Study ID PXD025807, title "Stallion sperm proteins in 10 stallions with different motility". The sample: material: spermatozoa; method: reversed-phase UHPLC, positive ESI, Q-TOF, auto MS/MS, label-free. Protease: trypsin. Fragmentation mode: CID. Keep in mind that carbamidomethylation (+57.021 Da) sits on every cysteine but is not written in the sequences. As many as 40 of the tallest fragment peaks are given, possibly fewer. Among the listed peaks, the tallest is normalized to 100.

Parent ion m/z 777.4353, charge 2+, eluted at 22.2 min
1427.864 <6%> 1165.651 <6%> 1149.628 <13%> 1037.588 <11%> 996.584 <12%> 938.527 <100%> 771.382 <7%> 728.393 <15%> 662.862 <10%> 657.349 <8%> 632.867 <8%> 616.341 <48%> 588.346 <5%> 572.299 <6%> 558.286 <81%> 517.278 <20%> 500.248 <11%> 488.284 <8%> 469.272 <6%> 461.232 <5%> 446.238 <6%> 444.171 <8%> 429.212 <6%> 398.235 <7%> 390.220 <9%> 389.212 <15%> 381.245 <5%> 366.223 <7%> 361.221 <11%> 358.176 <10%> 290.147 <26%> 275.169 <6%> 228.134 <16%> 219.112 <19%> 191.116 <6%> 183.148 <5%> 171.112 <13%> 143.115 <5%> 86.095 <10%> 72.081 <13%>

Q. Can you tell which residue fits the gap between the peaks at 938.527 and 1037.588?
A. The distance between the peaks is 99.061, which fits the residue mass of valine (V), 99.068.

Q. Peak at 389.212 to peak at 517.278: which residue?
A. With a residue mass of 128.059, glutamine (Q) matches the gap of 128.066.

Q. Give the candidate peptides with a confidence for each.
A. FAAVQVPIAVPADQK 0.99

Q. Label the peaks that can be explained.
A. 938.527 is y9, 558.286 is y5, 616.341 is b6, 290.147 is b3, 517.278 is b5, 219.112 is b2, 228.134 is int VQ, 389.212 is b4, 728.393 is y7, 171.112 is int AV, 72.081 is V immonium, 996.584 is b10, 361.221 is a4, 1037.588 is y10, 500.248 is b5-NH3, 86.095 is L/I immonium, 632.867 is y12++, 657.349 is y6, 398.235 is int AVQV, 1165.651 is y11, 275.169 is y2, 191.116 is a2, 381.245 is int VPIA, 588.346 is a6, 461.232 is y4

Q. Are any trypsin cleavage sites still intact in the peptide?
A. Count: 0.

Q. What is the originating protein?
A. Calcium binding tyrosine phosphorylation regulated (CABYR, F7ATI8), residues 195 to 209.

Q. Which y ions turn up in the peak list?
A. y2, y4, y5, y6, y7, y9, y10, y11 and y12.

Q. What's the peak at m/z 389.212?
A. Identity of m/z 389.212: b4 - the first 4 residues (FAAV), charge 1+.